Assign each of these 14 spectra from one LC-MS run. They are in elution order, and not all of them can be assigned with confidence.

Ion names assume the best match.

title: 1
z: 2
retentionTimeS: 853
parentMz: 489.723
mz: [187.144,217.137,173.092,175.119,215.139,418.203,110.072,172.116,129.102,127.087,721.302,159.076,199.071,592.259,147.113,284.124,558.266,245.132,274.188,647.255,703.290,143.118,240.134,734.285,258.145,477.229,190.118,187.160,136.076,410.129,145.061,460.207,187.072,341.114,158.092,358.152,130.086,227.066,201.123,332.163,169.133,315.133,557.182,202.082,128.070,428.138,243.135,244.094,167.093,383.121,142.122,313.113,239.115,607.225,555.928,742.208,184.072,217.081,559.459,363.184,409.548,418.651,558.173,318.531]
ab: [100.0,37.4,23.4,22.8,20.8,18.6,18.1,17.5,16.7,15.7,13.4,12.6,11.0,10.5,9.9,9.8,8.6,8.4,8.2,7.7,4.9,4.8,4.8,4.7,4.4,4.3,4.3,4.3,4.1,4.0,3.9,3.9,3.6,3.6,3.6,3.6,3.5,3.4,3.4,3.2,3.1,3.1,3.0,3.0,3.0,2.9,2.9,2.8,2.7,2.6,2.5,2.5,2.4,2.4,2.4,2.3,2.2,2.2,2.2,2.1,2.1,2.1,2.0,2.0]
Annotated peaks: 147.113 y1+, 363.184 y3+, 477.229 y4+, 592.259 y5+, 721.302 y6+, 145.061 b1+, 258.145 b2+, 703.290 b6+, 129.102 y1-H2O+, 130.086 y1-NH3+, 460.207 y4-NH3+, 240.134 b2-H2O+
Candidate peptides: {"[+43.0058]-TLEDNSEK": "about even, 40%"}

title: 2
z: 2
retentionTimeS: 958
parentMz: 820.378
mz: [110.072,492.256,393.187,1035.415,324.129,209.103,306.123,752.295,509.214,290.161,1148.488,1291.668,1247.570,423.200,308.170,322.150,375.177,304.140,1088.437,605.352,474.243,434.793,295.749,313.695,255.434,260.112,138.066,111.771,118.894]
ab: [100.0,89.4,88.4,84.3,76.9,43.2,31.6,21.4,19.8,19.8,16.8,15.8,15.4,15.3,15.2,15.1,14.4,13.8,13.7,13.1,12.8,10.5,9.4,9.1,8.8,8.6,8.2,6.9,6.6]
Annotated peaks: 509.214 y4+, 752.295 y6+, 1035.415 y9+, 1148.488 y10+, 1247.570 y11+, 322.150 b3+, 393.187 b4+, 492.256 b5+, 304.140 b3-H2O+, 375.177 b4-H2O+, 474.243 b5-H2O+, 209.103 internal HA, 308.170 internal HAV, 110.072 imm. H
Candidate peptides: {"PSHAVIPADQDC[+57.0215]SSR": "highly likely, 90%"}

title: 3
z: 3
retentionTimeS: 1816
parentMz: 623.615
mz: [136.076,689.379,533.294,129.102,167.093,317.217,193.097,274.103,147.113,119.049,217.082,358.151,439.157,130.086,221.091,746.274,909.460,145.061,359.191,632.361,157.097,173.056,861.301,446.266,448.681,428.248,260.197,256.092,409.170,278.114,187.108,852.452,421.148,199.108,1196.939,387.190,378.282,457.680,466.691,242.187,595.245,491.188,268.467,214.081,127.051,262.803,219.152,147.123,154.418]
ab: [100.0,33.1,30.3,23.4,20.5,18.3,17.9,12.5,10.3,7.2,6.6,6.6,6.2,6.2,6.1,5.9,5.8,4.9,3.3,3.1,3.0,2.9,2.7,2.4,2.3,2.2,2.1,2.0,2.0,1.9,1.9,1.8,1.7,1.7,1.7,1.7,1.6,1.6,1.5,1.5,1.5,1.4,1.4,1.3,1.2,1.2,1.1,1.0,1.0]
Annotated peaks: 147.113 y1+, 260.197 y2+, 317.217 y3+, 446.266 y4+, 533.294 y5+, 632.361 y6+, 689.379 y7+, 852.452 y8+, 909.460 y9+, 173.056 b1+, 746.274 b6+, 861.301 b7+, 129.102 y1-H2O+, 130.086 y1-NH3+, 242.187 y2-H2O+, 428.248 y4-H2O+, 145.061 a1+, 157.097 internal VG, 187.108 internal VS, 193.097 internal GY-CO, 217.082 internal SE, 221.091 internal GY, 256.092 internal SEG-H2O, 274.103 internal SEG, 278.114 internal GYG, 387.190 internal SEGL, 136.076 imm. Y
Candidate peptides: {"[+57.0215]-DGSYHEDVGYGVSEGLK": "about even, 55%", "DGSYH[+57.0215]EDVGYGVSEGLK": "less likely, 15%"}
Positional isomers that this scan does not fully resolve.

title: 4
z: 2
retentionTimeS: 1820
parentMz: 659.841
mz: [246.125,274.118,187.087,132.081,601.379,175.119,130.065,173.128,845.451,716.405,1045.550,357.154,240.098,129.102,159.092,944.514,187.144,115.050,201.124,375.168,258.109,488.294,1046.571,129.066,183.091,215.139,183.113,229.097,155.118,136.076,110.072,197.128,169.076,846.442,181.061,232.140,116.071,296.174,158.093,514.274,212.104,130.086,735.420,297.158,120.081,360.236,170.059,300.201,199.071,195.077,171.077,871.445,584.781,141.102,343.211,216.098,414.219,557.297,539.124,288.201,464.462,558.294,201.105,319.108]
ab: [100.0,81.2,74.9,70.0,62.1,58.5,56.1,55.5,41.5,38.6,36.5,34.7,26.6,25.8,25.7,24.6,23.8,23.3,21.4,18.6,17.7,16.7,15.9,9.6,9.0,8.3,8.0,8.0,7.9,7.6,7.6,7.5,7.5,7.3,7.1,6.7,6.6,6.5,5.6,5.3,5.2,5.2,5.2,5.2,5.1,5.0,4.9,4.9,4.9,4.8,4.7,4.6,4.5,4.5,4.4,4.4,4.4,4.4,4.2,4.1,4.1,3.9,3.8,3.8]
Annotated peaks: 175.119 y1+, 360.236 y2+, 488.294 y3+, 601.379 y4+, 716.405 y5+, 845.451 y6+, 944.514 y7+, 274.118 b2+, 375.168 b3+, 158.093 y1-NH3+, 343.211 y2-NH3+, 414.219 y6-H2O++, 357.154 b3-H2O+, 246.125 a2+, 173.128 internal TV-CO, 183.113 internal TV-H2O, 201.124 internal TV, 159.092 imm. W
Candidate peptides: {"SWTVEDLQK[+57.0215]R": "more likely than not, 75%"}

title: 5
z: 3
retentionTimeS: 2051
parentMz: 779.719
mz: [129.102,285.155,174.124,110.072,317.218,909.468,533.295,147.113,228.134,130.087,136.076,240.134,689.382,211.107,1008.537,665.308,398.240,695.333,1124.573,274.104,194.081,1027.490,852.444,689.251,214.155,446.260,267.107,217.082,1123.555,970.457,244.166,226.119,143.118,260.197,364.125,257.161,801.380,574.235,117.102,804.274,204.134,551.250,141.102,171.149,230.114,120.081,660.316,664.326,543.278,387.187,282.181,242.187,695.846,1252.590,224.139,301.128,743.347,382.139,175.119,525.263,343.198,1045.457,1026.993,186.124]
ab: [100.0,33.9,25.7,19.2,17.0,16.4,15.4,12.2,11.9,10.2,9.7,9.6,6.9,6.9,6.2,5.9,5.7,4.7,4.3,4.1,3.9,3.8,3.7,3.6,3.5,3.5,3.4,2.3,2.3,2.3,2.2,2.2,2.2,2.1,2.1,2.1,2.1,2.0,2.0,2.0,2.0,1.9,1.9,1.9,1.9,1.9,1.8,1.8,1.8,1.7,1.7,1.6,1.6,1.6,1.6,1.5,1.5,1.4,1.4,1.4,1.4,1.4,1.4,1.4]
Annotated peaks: 147.113 y1+, 260.197 y2+, 317.218 y3+, 446.260 y4+, 533.295 y5+, 689.382 y7+, 852.444 y8+, 909.468 y9+, 1008.537 y10+, 1123.555 y11+, 1252.590 y12+, 695.333 y13++, 970.457 y18++, 1026.993 y19++, 285.155 b2+, 398.240 b3+, 543.278 b9++, 665.308 b11++, 743.347 b13++, 130.087 y1-NH3+, 242.187 y2-H2O+, 129.102 a1+, 257.161 a2+, 217.082 internal SE, 267.107 internal HE, 274.104 internal SEG, 301.128 internal YH, 387.187 internal SEGL, 110.072 imm. H, 136.076 imm. Y
Candidate peptides: {"[+57.0215]-VQLKDGSYHEDVGYGVSEGLK": "more likely than not, 70%"}

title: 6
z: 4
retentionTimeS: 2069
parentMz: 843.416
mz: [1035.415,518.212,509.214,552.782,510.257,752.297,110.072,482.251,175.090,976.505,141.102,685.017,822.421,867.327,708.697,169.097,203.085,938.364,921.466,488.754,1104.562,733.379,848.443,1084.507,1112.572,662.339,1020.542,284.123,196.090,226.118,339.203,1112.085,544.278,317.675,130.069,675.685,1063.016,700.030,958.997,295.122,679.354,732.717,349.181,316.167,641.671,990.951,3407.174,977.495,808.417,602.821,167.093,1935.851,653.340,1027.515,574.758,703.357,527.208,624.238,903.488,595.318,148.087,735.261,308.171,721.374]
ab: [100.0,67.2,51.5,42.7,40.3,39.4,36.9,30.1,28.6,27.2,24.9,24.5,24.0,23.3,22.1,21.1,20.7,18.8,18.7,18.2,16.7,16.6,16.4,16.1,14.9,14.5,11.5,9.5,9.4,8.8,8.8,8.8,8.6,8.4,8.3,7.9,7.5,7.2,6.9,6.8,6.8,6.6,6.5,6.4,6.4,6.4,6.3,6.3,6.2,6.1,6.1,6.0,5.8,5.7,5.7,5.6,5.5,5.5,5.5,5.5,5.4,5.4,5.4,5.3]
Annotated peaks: 349.181 y3+, 509.214 y4+, 624.238 y5+, 752.297 y6+, 867.327 y7+, 938.364 y8+, 1035.415 y9+, 518.212 y9++, 574.758 y10++, 1084.507 y20++, 203.085 b2+, 316.167 b3+, 510.257 b5+, 848.443 b8+, 976.505 b9+, 488.754 b9++, 1104.562 b10+, 552.782 b10++, 685.017 b19+++, 708.697 b20+++, 1112.085 b21++, 735.261 y6-NH3+, 544.278 b10-NH3++, 175.090 a2+, 482.251 a5+, 141.102 internal PA-CO, 169.097 internal PA, 226.118 internal PQ, 284.123 internal PAD, 308.171 internal LGH, 339.203 internal PQL, 527.208 internal PADQD, 595.318 internal PQLQQ, 662.339 internal PSRPSH, 110.072 imm. H
Candidate peptides: {"MALGHPQLQQVTSPSRPSHAVIPADQDC[+57.0215]SSR": "almost certain, 99%"}

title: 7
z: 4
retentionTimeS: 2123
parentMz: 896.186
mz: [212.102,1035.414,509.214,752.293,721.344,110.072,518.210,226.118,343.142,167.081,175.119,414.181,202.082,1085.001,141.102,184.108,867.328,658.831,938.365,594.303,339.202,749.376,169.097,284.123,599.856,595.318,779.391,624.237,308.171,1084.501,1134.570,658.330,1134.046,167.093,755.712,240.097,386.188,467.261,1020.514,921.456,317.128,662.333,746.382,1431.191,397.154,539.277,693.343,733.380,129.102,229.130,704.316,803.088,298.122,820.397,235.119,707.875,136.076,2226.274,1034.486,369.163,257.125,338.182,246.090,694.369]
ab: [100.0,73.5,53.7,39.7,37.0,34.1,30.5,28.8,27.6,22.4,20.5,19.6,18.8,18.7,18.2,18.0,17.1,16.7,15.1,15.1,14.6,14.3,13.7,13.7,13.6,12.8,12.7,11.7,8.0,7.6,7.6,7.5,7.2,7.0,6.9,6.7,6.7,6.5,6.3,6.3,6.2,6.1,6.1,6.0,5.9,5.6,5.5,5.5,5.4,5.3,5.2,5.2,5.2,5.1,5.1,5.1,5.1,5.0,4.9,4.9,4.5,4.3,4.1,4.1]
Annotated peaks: 175.119 y1+, 509.214 y4+, 624.237 y5+, 752.293 y6+, 867.328 y7+, 938.365 y8+, 1035.414 y9+, 518.210 y9++, 1084.501 y20++, 1134.046 y21++, 1431.191 y26++, 212.102 b2+, 343.142 b3+, 414.181 b4+, 721.344 b7+, 594.303 b11++, 658.330 b12++, 707.875 b13++, 1020.514 b19++, 397.154 b4-NH3+, 704.316 b7-NH3+, 749.376 b14-H2O++, 184.108 a2+, 386.188 a4+, 141.102 internal PA-CO, 169.097 internal PA, 226.118 internal PQ, 229.130 internal QQ-CO, 235.119 internal HP, 246.090 internal NM, 257.125 internal QQ, 284.123 internal PAD, 308.171 internal LGH, 317.128 internal NMA, 339.202 internal PQL, 467.261 internal PQLQ, 595.318 internal PQLQQ, 662.333 internal PSRPSH, 110.072 imm. H, 1085.001 y20++ 13C
Candidate peptides: {"PNMALGHPQLQQVTSPSRPSHAVIPADQDC[+57.0215]SSR": "highly likely, 90%"}

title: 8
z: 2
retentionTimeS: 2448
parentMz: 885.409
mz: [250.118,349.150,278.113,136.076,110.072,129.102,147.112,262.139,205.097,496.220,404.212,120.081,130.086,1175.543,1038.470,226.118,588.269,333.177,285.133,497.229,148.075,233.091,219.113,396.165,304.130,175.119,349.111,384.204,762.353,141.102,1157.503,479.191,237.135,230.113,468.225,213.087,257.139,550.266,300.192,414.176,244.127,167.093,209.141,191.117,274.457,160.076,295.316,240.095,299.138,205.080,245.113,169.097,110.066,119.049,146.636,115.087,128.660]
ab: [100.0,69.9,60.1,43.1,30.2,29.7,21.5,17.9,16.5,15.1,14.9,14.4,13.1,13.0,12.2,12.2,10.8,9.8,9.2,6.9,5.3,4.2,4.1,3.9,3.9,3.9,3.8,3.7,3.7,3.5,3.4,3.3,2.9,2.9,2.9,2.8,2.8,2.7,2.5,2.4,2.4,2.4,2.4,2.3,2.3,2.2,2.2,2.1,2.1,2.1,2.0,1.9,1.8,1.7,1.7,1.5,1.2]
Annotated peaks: 147.112 y1+, 262.139 y2+, 333.177 y3+, 404.212 y4+, 762.353 y7+, 1038.470 y9+, 1175.543 y10+, 588.269 y10++, 278.113 b2+, 349.150 b3+, 496.220 b4+, 129.102 y1-H2O+, 130.086 y1-NH3+, 244.127 y2-H2O+, 245.113 y2-NH3+, 250.118 a2+, 468.225 a4+, 191.117 internal AF-CO, 209.141 internal VH-CO, 219.113 internal AF, 230.113 internal TQ, 237.135 internal VH, 257.139 internal HF-CO, 285.133 internal HF, 384.204 internal FVH, 396.165 internal HFE-H2O, 414.176 internal HFE, 110.072 imm. H, 120.081 imm. F, 136.076 imm. Y
Candidate peptides: {"[+57.0215]-GYAFVHFETQEAADK": "more likely than not, 75%"}

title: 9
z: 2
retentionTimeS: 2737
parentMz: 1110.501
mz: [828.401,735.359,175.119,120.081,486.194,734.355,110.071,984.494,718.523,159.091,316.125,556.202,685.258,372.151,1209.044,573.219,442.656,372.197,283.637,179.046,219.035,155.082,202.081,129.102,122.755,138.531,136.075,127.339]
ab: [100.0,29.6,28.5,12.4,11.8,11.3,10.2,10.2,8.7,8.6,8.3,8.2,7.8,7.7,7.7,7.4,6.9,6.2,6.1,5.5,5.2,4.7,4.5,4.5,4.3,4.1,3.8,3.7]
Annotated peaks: 175.119 y1+, 828.401 y7+, 984.494 y9+, 372.151 b3+, 486.194 b4+, 556.202 b5-NH3+, 155.082 internal PG, 202.081 internal NS, 316.125 internal NNS, 136.075 imm. Y, 159.091 imm. W
Candidate peptides: {"[+57.0215]-AENNSEVGASGYGVPGPTWDR": "about even, 40%"}

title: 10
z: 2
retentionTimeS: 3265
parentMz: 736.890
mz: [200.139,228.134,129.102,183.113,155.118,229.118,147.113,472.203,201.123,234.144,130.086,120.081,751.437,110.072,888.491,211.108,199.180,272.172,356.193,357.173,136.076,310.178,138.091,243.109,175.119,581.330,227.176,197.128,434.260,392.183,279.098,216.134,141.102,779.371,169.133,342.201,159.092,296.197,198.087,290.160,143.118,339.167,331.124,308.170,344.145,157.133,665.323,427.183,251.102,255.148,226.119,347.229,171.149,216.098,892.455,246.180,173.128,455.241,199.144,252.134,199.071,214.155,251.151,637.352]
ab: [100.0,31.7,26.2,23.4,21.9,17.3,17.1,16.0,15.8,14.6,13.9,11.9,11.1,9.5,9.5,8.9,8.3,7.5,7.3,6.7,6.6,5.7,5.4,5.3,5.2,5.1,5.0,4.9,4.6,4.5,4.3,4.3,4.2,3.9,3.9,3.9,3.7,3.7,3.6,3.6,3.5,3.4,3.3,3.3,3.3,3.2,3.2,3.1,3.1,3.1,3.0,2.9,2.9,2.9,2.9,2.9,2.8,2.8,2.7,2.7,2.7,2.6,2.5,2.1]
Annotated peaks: 147.113 y1+, 234.144 y2+, 347.229 y3+, 434.260 y4+, 581.330 y5+, 751.437 y7+, 888.491 y8+, 228.134 b2+, 357.173 b3+, 472.203 b4+, 779.371 b7+, 892.455 b8+, 129.102 y1-H2O+, 130.086 y1-NH3+, 216.134 y2-H2O+, 339.167 b3-H2O+, 200.139 a2+, 173.128 internal SL-CO, 183.113 internal SL-H2O, 201.123 internal SL, 211.108 internal VE-H2O, 229.118 internal VE, 251.151 internal IH, 308.170 internal IHG, 344.145 internal VED, 455.241 internal HGLF, 110.072 imm. H, 120.081 imm. F
Candidate peptides: {"[+57.0215]-AVEDIHGLFSLSK": "more likely than not, 75%"}

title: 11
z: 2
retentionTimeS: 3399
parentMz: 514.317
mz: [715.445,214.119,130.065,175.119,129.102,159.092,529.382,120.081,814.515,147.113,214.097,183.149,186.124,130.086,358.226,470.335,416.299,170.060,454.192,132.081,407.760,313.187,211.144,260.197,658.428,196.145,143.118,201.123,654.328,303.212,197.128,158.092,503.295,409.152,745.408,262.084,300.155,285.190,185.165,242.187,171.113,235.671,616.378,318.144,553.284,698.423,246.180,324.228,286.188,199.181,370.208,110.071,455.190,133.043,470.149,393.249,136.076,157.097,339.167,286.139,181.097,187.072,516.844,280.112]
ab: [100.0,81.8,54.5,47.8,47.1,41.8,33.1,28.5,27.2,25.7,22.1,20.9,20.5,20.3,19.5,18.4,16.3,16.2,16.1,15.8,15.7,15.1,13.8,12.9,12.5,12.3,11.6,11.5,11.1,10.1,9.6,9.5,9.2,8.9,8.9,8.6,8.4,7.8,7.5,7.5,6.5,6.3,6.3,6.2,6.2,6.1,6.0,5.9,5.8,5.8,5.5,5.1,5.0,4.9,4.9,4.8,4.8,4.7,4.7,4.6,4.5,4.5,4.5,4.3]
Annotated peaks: 175.119 y1+, 303.212 y2+, 416.299 y3+, 529.382 y4+, 658.428 y5+, 715.445 y6+, 358.226 y6++, 814.515 y7+, 407.760 y7++, 214.119 b2+, 313.187 b3+, 370.208 b4+, 158.092 y1-NH3+, 286.188 y2-NH3+, 698.423 y6-NH3+, 186.124 a2+, 285.190 a3+, 129.102 internal VG-CO, 157.097 internal VG, 187.072 internal GE, 242.187 internal IK, 286.139 internal VGE, 300.155 internal GEI
Candidate peptides: {"[+43.0058]-GLVGEIIKR": "highly likely, 90%"}

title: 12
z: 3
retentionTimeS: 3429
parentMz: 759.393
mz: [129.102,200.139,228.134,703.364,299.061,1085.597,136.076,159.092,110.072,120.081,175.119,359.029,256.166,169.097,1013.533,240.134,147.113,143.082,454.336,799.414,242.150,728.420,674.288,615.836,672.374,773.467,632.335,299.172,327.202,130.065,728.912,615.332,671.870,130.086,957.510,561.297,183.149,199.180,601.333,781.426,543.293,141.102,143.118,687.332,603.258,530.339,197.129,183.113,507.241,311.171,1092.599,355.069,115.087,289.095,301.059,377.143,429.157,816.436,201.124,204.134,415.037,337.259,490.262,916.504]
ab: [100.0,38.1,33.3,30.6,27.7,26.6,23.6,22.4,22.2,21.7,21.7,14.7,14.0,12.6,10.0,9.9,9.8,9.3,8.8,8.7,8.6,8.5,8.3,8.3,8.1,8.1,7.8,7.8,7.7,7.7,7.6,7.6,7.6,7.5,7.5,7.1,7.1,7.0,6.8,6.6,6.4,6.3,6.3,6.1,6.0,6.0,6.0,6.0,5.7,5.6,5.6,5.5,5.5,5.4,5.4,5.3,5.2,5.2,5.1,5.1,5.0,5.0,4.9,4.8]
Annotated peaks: 147.113 y1+, 530.339 y4+, 1085.597 y9+, 543.293 y9++, 228.134 b2+, 299.172 b3+, 603.258 b6+, 674.288 b7+, 130.086 y1-NH3+, 672.374 y11-H2O++, 129.102 a1+, 200.139 a2+, 242.150 internal GAI, 289.095 internal C[+57.0215]GA, 136.076 imm. Y
Candidate peptides: {"[+57.0215]-VAASC[+57.0215]GAIQYIPTELDQVRK": "about even, 40%"}

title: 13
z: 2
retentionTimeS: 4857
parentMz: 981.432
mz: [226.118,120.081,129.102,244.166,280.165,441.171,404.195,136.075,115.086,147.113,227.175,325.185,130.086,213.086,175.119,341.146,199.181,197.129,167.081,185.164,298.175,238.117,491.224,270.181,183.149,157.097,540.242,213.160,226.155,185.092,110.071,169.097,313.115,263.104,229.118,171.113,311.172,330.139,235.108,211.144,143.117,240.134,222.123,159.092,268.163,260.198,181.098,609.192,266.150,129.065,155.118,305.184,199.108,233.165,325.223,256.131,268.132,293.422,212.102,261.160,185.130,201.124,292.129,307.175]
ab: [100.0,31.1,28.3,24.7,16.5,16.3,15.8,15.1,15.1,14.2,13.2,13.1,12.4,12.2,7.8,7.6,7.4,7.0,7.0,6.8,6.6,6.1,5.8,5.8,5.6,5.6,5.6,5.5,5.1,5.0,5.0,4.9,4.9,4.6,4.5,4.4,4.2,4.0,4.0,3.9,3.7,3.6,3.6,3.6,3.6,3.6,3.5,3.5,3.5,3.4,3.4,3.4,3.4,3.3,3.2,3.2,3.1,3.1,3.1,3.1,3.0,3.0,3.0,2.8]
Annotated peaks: 147.113 y1+, 244.166 y2+, 404.195 y3+, 491.224 y4+, 313.115 b3+, 441.171 b4+, 540.242 b5+, 129.102 y1-H2O+, 130.086 y1-NH3+, 226.155 y2-H2O+, 325.185 internal PQV, 341.146 internal DPQ, 120.081 imm. F, 136.075 imm. Y
Candidate peptides: {"[+43.0058]-GDPQVYEELFSYSC[+57.0215]PK": "about even, 40%"}

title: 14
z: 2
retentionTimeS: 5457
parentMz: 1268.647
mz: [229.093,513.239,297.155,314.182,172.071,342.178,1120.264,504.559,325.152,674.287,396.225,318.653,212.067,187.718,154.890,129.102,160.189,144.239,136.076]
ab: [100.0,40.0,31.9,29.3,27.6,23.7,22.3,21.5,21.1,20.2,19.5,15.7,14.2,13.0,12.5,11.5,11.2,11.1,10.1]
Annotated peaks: 172.071 b1+, 229.093 b2+, 342.178 b3+, 513.239 b5+, 129.102 y1-H2O+, 212.067 b2-NH3+, 325.152 b3-NH3+, 314.182 a3+, 136.076 imm. Y
Candidate peptides: {"[+43.0058]-QGLNGVPILSEEELSLLDEFYK": "less likely, 35%"}

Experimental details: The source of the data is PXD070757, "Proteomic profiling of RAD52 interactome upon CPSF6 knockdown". Source species: Homo sapiens. The study maps proteins that co-purify with FLAG-tagged RAD52 in HEK293T cells and asks how the interactome changes when CPSF6 is depleted by shRNA. RAD52-FLAG pulldowns from CPSF6-knockdown and control-shRNA cells are compared, with an empty-vector FLAG pulldown as background control. Cells lysed in HEPES/Triton buffer, anti-FLAG M2 agarose immunoprecipitation, SDS elution, short SDS-PAGE run, in-gel trypsin digestion, nanoLC-MS/MS on Q Exactive. Experimental condition: strain: HEK293T; material: cells; genotype: control shRNA; treatment: RAD52-FLAG bait; extract: anti-FLAG immunoprecipitation. The proteins were cleaved with trypsin. Fragmentation by HCD; spectra measured on Q Exactive.